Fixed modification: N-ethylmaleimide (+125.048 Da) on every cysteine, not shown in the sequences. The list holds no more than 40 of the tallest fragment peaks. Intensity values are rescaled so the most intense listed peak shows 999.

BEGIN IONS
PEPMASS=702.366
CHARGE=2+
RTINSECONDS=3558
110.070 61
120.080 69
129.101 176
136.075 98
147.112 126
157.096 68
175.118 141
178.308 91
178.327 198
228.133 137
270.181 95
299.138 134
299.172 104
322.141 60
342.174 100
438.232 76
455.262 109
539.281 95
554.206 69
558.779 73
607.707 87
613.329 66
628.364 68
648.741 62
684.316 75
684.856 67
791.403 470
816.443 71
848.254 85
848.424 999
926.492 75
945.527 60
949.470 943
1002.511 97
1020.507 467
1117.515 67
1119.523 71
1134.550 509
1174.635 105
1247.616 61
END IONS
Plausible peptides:
1. GVINATGPFSDAVR [secure, 99%]
Modifications: none
Molecular formula: C61H98N18O20
Matched intensity: 71%
Bonds covered: 7 of 13
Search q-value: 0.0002
Measured neutral mass: 1402.717 Da
Order not fixed by the main ion series: G1-V2, P8-V13
Identified fragments: imm(F) at 120.080 | a(2) at 129.101 | b(2) at 157.096 | y(1) at 175.118 | int IN at 228.133 | b(3) at 270.181 | int INA at 299.172 | b(5)-NH3 at 438.232 | b(5) at 455.262 | b(6)-NH3 at 539.281 | y(11)-H2O^2+ at 558.779 | b(7) at 613.329 | y(7) at 791.403 | y(8) at 848.424 | y(9) at 949.470 | y(10) at 1020.507 | y(11)-NH3 at 1117.515 | y(11) at 1134.550

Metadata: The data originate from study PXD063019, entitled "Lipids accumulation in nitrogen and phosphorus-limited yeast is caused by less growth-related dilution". The study covers Yarrowia lipolytica and Rhodotorula toruloides. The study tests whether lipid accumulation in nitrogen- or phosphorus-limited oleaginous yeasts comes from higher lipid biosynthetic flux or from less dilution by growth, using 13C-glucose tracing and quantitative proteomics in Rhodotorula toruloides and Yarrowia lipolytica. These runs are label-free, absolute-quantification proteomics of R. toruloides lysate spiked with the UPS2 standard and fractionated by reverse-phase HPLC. Sample conditions: strain: IFO0880; material: cells; method: label-free data-dependent acquisition, Orbitrap Fusion Lumos. For digestion, trypsin was used. The technique used to fragment the peptides was HCD.